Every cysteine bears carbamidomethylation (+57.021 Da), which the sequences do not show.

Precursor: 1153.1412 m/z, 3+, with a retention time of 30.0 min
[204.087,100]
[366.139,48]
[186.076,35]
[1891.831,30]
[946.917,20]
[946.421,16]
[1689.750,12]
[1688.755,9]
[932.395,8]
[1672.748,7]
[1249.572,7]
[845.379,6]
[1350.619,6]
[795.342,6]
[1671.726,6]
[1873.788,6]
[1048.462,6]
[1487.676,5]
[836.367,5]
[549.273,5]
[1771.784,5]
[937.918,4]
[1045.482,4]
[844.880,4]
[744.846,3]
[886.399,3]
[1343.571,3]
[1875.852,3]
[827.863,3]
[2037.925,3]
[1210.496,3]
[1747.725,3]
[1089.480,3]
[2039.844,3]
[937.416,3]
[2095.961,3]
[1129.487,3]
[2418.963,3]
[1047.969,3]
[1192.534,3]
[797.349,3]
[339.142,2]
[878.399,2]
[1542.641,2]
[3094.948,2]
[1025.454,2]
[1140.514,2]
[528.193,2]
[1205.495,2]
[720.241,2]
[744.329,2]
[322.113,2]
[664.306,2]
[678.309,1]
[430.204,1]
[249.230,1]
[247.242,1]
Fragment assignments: y4 at 549.273, y5 at 664.306, y6 at 795.342, y7 at 932.395, y8 at 1045.482, y9 at 1192.534, y10 at 1249.572, y11 at 1350.619, y12 at 1487.676, y12++ at 744.329, b3 at 339.142, b9 at 1025.454, b13 at 1542.641, b3-NH3 at 322.113, HexNAc-H2O at 186.076, HexNAc at 204.087, HexHexNAc at 366.139, Hex2HexNAc at 528.193, Y0++ at 844.880, Y1++ at 946.421, Y2++ at 1047.969, Y0 at 1688.755, Y1 at 1891.831, Y1+Fuc at 2037.925, Y0++ iso1 at 845.379, Y1++ iso1 at 946.917, Y2++ iso1 at 1048.462, Y0 iso1 at 1689.750
Peptide candidates:
1. SNHTGFLHMDCEIK, glycosylated (about 1769 Da of glycan, composition uncertain) 0.90
Observed mass: 3456.402 Da

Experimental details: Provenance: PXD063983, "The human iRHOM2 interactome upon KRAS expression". Source organism: Homo sapiens. Sample details: material: cells (anti-HA immunoprecipitate); genotype: HA-iRhom2 wild type; treatment: KRAS G12V expression; medium: DMEM high glucose with 10% FBS; extract: anti-HA pull-down, on-bead tryptic digest. The protein sample was treated with trypsin for digestion. Instrument used: Q Exactive. Fragmentation used: HCD.